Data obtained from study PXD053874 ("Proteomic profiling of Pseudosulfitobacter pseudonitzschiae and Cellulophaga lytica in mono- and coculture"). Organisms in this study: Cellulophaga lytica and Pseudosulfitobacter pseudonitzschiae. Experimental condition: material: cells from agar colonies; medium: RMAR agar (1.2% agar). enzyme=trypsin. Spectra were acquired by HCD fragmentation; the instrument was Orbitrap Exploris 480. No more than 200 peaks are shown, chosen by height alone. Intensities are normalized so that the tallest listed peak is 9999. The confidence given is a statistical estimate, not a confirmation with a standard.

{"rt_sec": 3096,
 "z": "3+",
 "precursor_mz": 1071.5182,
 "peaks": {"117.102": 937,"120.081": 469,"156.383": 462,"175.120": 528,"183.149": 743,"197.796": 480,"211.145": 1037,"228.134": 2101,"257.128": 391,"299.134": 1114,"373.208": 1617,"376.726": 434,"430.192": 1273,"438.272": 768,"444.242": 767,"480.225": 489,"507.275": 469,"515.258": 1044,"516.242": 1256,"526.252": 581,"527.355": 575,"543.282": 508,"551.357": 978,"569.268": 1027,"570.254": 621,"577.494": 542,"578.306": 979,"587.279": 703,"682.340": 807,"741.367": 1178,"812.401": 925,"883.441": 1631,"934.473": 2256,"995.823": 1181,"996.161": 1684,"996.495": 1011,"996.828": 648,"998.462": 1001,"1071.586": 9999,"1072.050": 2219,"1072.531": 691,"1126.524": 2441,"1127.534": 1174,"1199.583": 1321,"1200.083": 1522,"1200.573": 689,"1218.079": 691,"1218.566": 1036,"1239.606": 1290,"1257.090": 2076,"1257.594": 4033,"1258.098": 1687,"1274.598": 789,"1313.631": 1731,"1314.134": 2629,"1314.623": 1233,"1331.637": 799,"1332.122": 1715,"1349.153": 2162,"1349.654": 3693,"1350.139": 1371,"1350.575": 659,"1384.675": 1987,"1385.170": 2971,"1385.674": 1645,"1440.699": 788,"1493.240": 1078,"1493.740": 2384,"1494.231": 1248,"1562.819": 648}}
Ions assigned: 175.12 [y_1 +R]; 507.28 [y_4 +AFN]; 578.31 [y_5 +A]; 741.37 [y_6 +Y]; 812.40 [y_7 +A]; 883.44 [y_8 +A]; 998.46 [y_9 +D]; 1126.52 [y_10 +Q]; 1239.61 [y_11 +I]; 1199.58 [y_21++]; 1257.09 [y_22++ +D]; 1313.63 [y_23++ +I]; 1349.15 [y_24++ +A]; 1384.68 [y_25++ +A]; 516.24 [b_6]; 587.28 [b_7 +A]; 299.13 [b_4-H2O]; 569.27 [b_7-H2O]; 570.25 [b_7-NH3]; 682.34 [b_8-H2O]; 120.08 [imm(F)]; 1127.53 [y_10 isotope]; 1200.08 [y_21++ isotope]; 1257.59 [y_22++ isotope]; 1258.10 [y_22++ 2nd isotope]; 1314.13 [y_23++ isotope]; 1349.65 [y_24++ isotope]; 1385.17 [y_25++ isotope]; 1385.67 [y_25++ 2nd isotope]
Putative peptide: GGTTQAAIDSMEDNNVKQLIQDAAYAAFNR (0.90)
Formula: C135H214N40O49S
Precursor mass error: +3.8 ppm
Bond coverage: 14 of 29
Protein match: Pyrroline-5-carboxylate reductase (proC, F0RB88)
Position in protein: 231-260
Protein's organism: Cellulophaga lytica
Residues the ladder does not order: G1-Q5, S10-L19, A27-N29